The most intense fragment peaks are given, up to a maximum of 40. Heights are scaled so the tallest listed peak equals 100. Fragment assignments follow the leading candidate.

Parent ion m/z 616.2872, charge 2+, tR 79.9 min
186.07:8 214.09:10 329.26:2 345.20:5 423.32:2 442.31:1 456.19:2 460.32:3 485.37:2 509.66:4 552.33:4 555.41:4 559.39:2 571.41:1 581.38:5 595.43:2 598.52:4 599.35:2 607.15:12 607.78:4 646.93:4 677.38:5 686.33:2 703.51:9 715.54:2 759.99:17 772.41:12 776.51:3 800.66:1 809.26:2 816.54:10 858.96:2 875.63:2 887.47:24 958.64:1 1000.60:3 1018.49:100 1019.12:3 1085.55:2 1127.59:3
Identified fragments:
ion	m/z
y3 +YLK	423.32
y4 +E	552.33
y5 +Y	715.54
y6 +G	772.41
y7 +D	887.47
y8 +M	1018.49
y9++ +V	559.39
b2 +NV	214.09
b3 +M	345.20
b4 +D	460.32
b9	1085.55
y8-H2O	1000.60
a2	186.07
precursor-H2O++	607.15
Peptide: NVMDGYEYLK
Certainty: 99%
Modifications: none
Precursor error: +0.6 ppm
Matched intensity: 67%
Cleavages seen: 8 of 9
Source protein: Carboxylesterase (est, O32232)
Observed mass: 1230.560 Da
Residues whose order the peaks leave open: Y8-L9

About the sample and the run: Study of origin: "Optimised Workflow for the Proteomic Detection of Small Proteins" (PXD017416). The material is from Bacillus subtilis subsp. subtilis str. 168. The peptides come from proteins digested with trypsin. Precursors were fragmented using CID. Low-resolution MS/MS; allow 0.5 m/z on fragment masses.